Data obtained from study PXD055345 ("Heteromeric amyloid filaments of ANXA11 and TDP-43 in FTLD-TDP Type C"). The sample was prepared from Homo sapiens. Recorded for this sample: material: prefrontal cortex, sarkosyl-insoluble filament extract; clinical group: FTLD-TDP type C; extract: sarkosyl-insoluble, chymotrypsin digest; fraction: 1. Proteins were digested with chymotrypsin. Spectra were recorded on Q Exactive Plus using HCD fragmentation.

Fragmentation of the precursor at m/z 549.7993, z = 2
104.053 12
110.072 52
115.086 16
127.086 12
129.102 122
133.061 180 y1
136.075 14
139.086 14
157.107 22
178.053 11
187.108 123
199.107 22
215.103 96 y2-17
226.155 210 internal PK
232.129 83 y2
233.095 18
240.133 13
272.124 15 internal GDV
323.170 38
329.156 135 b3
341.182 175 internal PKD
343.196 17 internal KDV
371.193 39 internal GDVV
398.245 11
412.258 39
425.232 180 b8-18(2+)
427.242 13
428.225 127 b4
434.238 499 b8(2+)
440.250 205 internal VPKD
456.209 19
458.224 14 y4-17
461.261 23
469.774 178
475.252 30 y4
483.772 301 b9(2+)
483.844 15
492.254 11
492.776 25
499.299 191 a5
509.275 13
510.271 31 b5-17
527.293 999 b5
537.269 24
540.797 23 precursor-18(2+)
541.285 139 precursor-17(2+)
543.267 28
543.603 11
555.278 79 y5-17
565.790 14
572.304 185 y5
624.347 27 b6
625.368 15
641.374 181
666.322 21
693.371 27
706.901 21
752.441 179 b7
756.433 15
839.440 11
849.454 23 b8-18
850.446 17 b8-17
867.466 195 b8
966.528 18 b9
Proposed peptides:
1. RGDVVPKDVN (near certain, 99%)
Modifications: none
Elemental formula: C46H79N15O16
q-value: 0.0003
Order not shown by the fragments: R1-D3